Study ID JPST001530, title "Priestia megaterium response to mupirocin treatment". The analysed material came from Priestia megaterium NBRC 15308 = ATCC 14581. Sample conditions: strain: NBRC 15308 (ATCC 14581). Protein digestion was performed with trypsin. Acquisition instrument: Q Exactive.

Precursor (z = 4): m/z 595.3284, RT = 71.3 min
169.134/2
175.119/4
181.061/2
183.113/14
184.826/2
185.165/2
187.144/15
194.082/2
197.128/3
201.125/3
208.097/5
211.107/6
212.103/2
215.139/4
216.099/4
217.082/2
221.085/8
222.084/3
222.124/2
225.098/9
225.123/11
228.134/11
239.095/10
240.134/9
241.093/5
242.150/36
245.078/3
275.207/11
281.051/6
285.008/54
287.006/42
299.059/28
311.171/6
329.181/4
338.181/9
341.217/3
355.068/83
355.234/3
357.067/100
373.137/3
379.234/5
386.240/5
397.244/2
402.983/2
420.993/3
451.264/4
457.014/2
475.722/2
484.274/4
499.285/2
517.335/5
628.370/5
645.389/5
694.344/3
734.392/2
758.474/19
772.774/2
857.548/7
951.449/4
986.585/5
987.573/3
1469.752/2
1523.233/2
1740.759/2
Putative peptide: LNTIISHIQDEQEVLQLEKK - very likely
PTMs: none
Elemental formula: C104H176N28O35
Monoisotopic mass: 2377.2853 Da
Matched intensity: 15%
Bonds covered: 8 of 19
Species: Priestia megaterium
Residues whose order the peaks leave open: L1-N2, I4-Q12, L17-E18
Peak assignments:
211.107 b2-NH3
228.134 b2
275.207 y2
311.171 b3-H2O
329.181 b3
386.240 y3-H2O
517.335 y4
628.370 y5-NH3
645.389 y5
758.474 y6
857.548 y7
986.585 y8
1469.752 y12-NH3